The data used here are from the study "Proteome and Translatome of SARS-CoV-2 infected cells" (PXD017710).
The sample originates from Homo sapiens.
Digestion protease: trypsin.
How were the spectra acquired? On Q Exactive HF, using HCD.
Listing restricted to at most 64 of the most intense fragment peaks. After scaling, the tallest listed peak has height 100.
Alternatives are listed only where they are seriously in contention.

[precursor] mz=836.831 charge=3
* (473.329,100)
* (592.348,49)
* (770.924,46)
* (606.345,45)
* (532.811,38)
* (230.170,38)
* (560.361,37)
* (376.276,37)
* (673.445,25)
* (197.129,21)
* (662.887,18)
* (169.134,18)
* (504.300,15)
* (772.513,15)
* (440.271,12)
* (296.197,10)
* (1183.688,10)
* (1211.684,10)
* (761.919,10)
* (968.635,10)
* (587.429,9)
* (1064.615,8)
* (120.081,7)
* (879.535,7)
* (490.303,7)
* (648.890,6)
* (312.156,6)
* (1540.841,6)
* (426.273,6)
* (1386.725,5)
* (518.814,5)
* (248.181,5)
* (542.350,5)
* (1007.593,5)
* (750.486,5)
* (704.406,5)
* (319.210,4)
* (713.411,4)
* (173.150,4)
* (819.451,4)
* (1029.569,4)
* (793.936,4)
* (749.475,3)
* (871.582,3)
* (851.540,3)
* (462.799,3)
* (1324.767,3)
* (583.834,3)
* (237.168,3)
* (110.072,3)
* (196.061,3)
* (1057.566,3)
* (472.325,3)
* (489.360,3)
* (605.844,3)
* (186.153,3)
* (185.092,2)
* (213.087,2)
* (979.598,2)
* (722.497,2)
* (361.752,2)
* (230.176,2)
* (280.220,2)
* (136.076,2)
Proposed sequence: (tmt)-K(tmt)YEQGFITDPVVLSPK(tmt)
Confidence: 0.99
Not ruled out: none close
Mods: a TMT 6/10/11-plex tag on the N-terminus, a TMT 6/10/11-plex tag on K1 and a TMT 6/10/11-plex tag on K16 | Formula: C109[13C]12H193N22[15N]3O31 | Monoisotopic mass: 2507.4608 Da | Share of listed intensity explained: 82% | Backbone bonds with an ion: 15 of 15 | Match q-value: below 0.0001 | Observed mass: 2507.471 Da
Peak labels: y1 376.28 | y2 473.33 | y2++ 237.17 | y3 560.36 | y4 673.45 | y5 772.51 | y6 871.58 | y7 968.64 | b1 587.43 | b2 750.49 | b3 879.54 | b3++ 440.27 | b4 1007.59 | b4++ 504.30 | b5 1064.62 | b5++ 532.81 | b6 1211.68 | b6++ 606.35 | b7 1324.77 | b7++ 662.89 | b8++ 713.41 | b9 1540.84 | b9++ 770.92 | b10++ 819.45 | y3-H2O 542.35 | b8-H2O++ 704.41 | b9-H2O++ 761.92 | a2 722.50 | a3 851.54 | a4 979.60 | a6 1183.69 | internal PV-CO 169.13 | internal SP 185.09 | internal PV 197.13 | internal DP 213.09 | internal PVV 296.20 | internal DPV 312.16 | immonium F 120.08 | immonium Y 136.08 | cleaved tag 230.17